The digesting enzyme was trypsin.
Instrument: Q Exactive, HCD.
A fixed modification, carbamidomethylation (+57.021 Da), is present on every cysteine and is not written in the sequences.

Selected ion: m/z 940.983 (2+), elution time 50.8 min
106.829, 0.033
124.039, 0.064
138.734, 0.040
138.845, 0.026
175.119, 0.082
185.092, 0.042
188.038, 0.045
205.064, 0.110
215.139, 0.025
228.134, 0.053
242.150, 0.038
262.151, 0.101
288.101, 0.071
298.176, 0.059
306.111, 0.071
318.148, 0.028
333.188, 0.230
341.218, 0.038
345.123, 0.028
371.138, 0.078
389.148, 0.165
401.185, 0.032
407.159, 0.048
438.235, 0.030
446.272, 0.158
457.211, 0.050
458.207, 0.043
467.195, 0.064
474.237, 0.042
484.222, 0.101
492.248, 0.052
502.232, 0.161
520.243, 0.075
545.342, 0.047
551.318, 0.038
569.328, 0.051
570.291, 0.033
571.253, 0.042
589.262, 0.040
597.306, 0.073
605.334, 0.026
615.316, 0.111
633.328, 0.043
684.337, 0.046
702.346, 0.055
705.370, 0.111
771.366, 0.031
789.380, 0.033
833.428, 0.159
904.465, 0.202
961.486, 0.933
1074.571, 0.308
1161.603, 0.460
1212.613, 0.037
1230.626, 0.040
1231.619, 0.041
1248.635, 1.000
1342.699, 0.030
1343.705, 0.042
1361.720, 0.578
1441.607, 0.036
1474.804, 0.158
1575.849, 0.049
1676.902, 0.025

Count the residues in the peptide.
18 residues long.

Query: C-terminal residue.
That is arginine (R).

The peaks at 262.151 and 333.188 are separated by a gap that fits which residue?
The gap equals 71.037 and corresponds to alanine (A), which has a residue mass of 71.037.

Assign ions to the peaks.
y1 +R (175.119) | y2 +S (262.151) | y3 +A (333.188) | y4 +I (446.272) | y5 +V (545.342) | y6 +C (705.370) | y7 +Q (833.428) | y8 +A (904.465) | y9 +G (961.486) | y10 +L (1074.571) | y11 +S (1161.603) | y12 +S (1248.635) | y13 +L (1361.720) | y14 +L (1474.804) | y15 +T (1575.849) | y16 +T (1676.902) | b2 +GM[Oxidation] (205.064) | b3 +T (306.111) | b4 +T (407.159) | b5 +L (520.243) | b6 +L (633.328) | y12-H2O (1230.626) | y12-NH3 (1231.619) | y13-H2O (1343.705) | b3-H2O (288.101) | b4-H2O (389.148) | b5-H2O (502.232) | b6-CH4SO (569.328) | b6-H2O (615.316) | b7-H2O (702.346) | b8-H2O (789.380) | a5 (492.248) | a6 (605.334) | int TL (215.139) | int LGA (242.150)

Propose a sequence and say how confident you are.
1. GM[Oxidation]TTLLSSLGAQCVIASR [near certain, 99%]

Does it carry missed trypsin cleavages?
No, none.

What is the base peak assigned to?
The ion observed at m/z 1248.635 is y12. It represents the last 12 residues (SSLGAQCVIASR), charge 1+.